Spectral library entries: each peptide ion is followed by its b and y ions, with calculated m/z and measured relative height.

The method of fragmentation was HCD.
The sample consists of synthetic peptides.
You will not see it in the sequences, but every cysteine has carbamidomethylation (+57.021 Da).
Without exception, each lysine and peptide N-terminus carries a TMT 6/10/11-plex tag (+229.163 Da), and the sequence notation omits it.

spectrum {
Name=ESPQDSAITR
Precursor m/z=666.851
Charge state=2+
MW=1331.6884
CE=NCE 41
mz | Abund | annotation
--- | --- | ---
175.119 | 0.51 | y1
276.167 | 0.09 | y2
359.213 | 0.47 | b1
389.251 | 0.06 | y3
444.233 | 0.02 | y8^2
446.245 | 0.42 | b2
460.288 | 0.06 | y4
547.320 | 1.00 | y5
662.347 | 0.07 | y6
671.356 | 0.14 | b4
786.383 | 0.48 | b5
790.405 | 0.03 | y7
873.415 | 0.21 | b6
887.458 | 0.29 | y8
944.452 | 0.37 | b7
974.490 | 0.32 | y9
1057.536 | 0.07 | b8
}

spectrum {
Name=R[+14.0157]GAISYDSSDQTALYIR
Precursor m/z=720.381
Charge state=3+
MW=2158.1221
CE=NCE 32
mz | Abund | annotation
--- | --- | ---
175.119 | 0.23 | y1
288.203 | 0.05 | y2
364.734 | 0.10 | b5^2
446.266 | 0.09 | b6^2
451.266 | 0.18 | y3
503.780 | 1.00 | b7^2
547.296 | 0.23 | b8^2
564.350 | 0.16 | y4
590.812 | 0.11 | b9^2
635.388 | 0.22 | y5
648.325 | 0.62 | b10^2
712.354 | 0.28 | b11^2
736.435 | 0.36 | y6
762.878 | 0.10 | b12^2
798.397 | 0.15 | b13^2
854.939 | 0.10 | b14^2
864.494 | 0.21 | y7
936.470 | 0.05 | b15^2
979.521 | 0.16 | y8
993.013 | 0.06 | b16^2
1006.552 | 0.12 | b7
1066.553 | 0.08 | y9
1153.585 | 0.20 | y10
1268.612 | 0.05 | y11
1295.643 | 0.05 | b10
}

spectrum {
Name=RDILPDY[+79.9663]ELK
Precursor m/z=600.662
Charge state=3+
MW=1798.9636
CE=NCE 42
mz | Abund | annotation
--- | --- | ---
193.639 | 0.06 | b1^2
251.153 | 1.00 | b2^2
307.695 | 0.21 | b3^2
364.237 | 0.23 | b4^2
376.276 | 0.51 | y1
386.271 | 0.06 | b1
412.763 | 0.07 | b5^2
470.277 | 0.55 | b6^2
489.360 | 0.34 | y2
501.298 | 0.18 | b2
537.260 | 0.16 | y6^2
591.792 | 0.06 | b7^2
614.382 | 0.13 | b3
618.402 | 0.16 | y3
656.313 | 0.06 | b8^2
727.466 | 0.16 | b4
861.432 | 0.13 | y4
939.546 | 0.08 | b6
976.459 | 0.09 | y5
1073.512 | 0.11 | y6
1186.596 | 0.01 | y7
1311.618 | 0.01 | b8
}